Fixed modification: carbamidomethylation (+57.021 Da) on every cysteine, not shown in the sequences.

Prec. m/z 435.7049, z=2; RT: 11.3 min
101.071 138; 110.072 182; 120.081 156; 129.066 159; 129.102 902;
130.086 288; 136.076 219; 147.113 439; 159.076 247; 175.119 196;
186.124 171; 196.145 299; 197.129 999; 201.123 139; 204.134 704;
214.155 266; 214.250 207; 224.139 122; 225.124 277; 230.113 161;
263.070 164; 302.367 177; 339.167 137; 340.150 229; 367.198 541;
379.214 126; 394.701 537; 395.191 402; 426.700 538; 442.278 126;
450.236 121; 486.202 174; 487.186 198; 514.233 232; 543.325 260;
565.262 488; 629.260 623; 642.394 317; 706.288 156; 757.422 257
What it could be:
- QLDM(ox)YGK (confident)
Modifications: oxidation on M4 | Backbone bonds with an ion: 5 of 6 | Observed mass: 869.395 Da | Order not shown by the fragments: Q1-L2
Fragment matches:
ion	m/z
a1	101.071
y1-H2O	129.102
y1-NH3	130.086
Y immonium	136.076
y1	147.113
y2-H2O	186.124
y2	204.134
a2	214.155
b2-H2O	224.139
b2-NH3	225.124
internal DM(ox)	263.070
b3-H2O	339.167
b3-NH3	340.150
y3	367.198
parent-H2O++	426.700
y4-CH4SO	450.236
b4-H2O	486.202
b4-NH3	487.186
y4	514.233
y5-CH4SO	565.262
y5	629.260
b6-H2O	706.288

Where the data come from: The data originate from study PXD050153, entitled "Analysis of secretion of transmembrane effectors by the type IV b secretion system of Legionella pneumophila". Material from Legionella pneumophila was analysed. The proteins were cleaved with trypsin. These are HCD spectra acquired on Q Exactive.